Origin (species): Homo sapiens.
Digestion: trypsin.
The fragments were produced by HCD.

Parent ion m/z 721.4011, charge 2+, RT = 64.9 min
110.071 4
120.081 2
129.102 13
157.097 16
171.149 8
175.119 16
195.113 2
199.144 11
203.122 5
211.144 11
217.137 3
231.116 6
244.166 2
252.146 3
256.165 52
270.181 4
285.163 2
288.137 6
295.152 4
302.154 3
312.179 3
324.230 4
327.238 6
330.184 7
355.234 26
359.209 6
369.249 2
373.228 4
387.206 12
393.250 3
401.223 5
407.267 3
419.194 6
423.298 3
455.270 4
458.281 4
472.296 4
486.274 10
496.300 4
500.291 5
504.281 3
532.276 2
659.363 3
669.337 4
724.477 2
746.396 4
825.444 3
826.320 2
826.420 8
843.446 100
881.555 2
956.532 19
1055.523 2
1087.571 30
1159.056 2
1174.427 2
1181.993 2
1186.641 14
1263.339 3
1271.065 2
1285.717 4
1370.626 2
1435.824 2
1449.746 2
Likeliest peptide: GVVVMIPSYALHR
Confidence: high
Mods: none | Elemental formula: C66H108N18O16S | Calculated monoisotopic mass: 1440.7911 Da | Mass error: -2.4 ppm | Explained intensity: 79% | Cleavages seen: 10 of 12 | Protein's organism: Homo sapiens | Order not shown by the fragments: G1-V2, A10-L11
Labelled peaks: 110.071 [Imm-H], 129.102 [a2], 157.097 [b2], 171.149 [internal VV-CO], 175.119 [y1], 199.144 [internal VV], 203.122 [internal VM-CO], 211.144 [internal IP], 231.116 [internal VM], 256.165 [b3], 295.152 [y2-NH3], 312.179 [y2], 327.238 [a4], 330.184 [internal VVM], 355.234 [b4], 419.194 [internal PSYA], 458.281 [a5], 486.274 [b5], 496.300 [y4], 532.276 [internal PSYAL], 659.363 [y5], 669.337 [internal PSYALH], 746.396 [y6], 825.444 [y7-H2O], 826.420 [y7-NH3], 843.446 [y7], 956.532 [y8], 1087.571 [y9], 1186.641 [y10], 1285.717 [y11]